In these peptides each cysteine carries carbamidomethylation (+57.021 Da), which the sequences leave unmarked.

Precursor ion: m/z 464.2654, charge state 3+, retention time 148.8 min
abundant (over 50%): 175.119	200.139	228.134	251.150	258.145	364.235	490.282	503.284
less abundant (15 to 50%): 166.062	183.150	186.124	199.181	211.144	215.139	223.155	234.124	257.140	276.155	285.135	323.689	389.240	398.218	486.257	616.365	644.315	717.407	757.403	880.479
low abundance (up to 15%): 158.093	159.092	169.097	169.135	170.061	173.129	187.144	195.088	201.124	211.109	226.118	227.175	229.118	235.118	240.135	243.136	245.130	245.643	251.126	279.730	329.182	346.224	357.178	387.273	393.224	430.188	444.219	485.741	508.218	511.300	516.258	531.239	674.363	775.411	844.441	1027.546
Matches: {"ILHFYTLNLEK": 0.99}
PTMs: none
Formula: C67H103N15O17
Monoisotopic mass: 1389.7656 Da
Backbone bonds with an ion: 8 of 10
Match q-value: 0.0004
From protein: Methylenetetrahydrofolate reductase (THAPSDRAFT_27273, B8BVS6)
Position in protein: 294-304
Peak annotations: y2-H2O+ = 258.145, y4+ = 503.284, b3+ = 364.235, int(LH) = 251.150, int(LN) = 228.134, int(LN-CO) = 200.139, y3+ = 389.240, y2+ = 276.155, int(HF) = 285.135, int(LHF) = 398.218, a2+ = 199.181, y5+ = 616.365, y4-NH3+ = 486.257, b6-H2O+ = 757.403, y6+ = 717.407, int(TL) = 215.139, int(LH-CO) = 223.155, y7+ = 880.479, int(HF-CO) = 257.140, b4+ = 511.300, b6+ = 775.411, int(TL-CO) = 187.144, int(NLE) = 357.178, b5+ = 674.363, y8+ = 1027.546, int(TLN) = 329.182, b2+ = 227.175, b3-H2O+ = 346.224, y4-H2O++ = 243.136

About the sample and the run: Conditions of this sample: organism: Thalassiosira pseudonana; strain: CCMP1335; material: whole cells; treatment: cobalt added (no zinc); time: log phase; medium: EDTA-buffered trace metal seawater medium. Digested with trypsin. Tandem mass spectra were obtained on Q Exactive.